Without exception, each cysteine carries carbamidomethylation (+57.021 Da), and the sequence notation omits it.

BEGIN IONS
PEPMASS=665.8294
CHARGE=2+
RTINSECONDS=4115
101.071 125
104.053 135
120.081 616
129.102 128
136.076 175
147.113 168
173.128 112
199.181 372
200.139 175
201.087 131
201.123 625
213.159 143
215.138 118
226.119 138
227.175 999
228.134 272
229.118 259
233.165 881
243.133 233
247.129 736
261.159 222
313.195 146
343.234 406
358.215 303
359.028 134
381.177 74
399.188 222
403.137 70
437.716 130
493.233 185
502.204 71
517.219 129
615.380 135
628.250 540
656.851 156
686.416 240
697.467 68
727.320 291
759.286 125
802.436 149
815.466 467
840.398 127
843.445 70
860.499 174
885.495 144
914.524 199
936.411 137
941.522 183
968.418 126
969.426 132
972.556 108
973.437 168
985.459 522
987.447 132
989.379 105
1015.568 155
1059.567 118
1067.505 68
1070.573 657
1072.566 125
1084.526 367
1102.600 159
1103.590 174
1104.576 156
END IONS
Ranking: {"LLMPQCNQVLD": "more likely than not"}
Observed mass: 1329.644 Da
Assignments: 101.071 is imm Q; 104.053 is imm M; 199.181 is a2; 227.175 is b2; 229.118 is y2-H2O; 247.129 is y2; 358.215 is b3; 403.137 is int. QCN; 502.204 is int. CNQV; 628.250 is int. PQCNQ; 727.320 is int. PQCNQV; 973.437 is y8; 985.459 is b8; 1067.505 is b9-NH3; 1084.526 is b9

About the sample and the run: Sample from Homo sapiens. Digested with trypsin. Acquisition: HCD on Q Exactive.